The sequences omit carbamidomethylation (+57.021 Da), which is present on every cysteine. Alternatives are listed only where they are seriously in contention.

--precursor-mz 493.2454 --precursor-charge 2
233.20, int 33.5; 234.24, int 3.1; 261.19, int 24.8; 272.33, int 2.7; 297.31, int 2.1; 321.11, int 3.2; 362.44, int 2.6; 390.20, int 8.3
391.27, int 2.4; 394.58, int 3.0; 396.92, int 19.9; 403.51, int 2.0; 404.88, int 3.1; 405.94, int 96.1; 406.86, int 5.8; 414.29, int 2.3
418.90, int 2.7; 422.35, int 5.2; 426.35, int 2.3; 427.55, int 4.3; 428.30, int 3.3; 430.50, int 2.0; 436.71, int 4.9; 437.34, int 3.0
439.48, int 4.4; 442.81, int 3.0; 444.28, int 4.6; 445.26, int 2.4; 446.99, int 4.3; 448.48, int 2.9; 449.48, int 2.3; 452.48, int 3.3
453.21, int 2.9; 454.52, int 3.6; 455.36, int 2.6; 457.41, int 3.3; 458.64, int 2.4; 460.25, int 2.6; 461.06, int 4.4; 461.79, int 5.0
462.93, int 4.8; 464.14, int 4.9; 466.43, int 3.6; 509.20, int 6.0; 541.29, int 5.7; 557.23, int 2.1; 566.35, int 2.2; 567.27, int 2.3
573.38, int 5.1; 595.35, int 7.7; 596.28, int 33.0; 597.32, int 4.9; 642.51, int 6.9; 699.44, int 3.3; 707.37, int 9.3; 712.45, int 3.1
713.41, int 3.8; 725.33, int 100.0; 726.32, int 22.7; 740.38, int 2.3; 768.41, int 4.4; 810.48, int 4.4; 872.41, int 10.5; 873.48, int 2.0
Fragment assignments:
a2	233.20
b2	261.19
y3	321.11
b3	390.20
b3 isotope	391.27
y5	509.20
y6	596.28
y6 isotope	597.32
y7-18	707.37
y7	725.33
y7 isotope	726.32
y8	872.41
y8 isotope	873.48
Interpretation: LFESSTSSK
Posterior probability: 99%
Precursor error: -0.1 ppm
Bond coverage: 5 of 8
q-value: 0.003

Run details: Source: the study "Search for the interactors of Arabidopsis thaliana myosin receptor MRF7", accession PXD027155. Sample origin: Arabidopsis thaliana. Two-week-old whole seedlings; GFP-Trap_A co-immunoprecipitation; short SDS-PAGE clean-up, 1 cm gel lane excised, trypsin digest; LC-MS/MS on LTQ Orbitrap Velos; Proteome Discoverer 1.4 SEQUEST search. Experimental condition: strain: Col-0; material: whole seedlings; genotype: overexpression of GFP-MRF7; treatment: GFP-Trap pull-down; time: 2 weeks; medium: half-strength MS agar; extract: GFP-Trap co-immunoprecipitate, in-gel trypsin digest. Protease used: trypsin. Which instrument and fragmentation? LTQ Orbitrap Velos and CID. The fragment scans are low resolution (about ±0.5 m/z).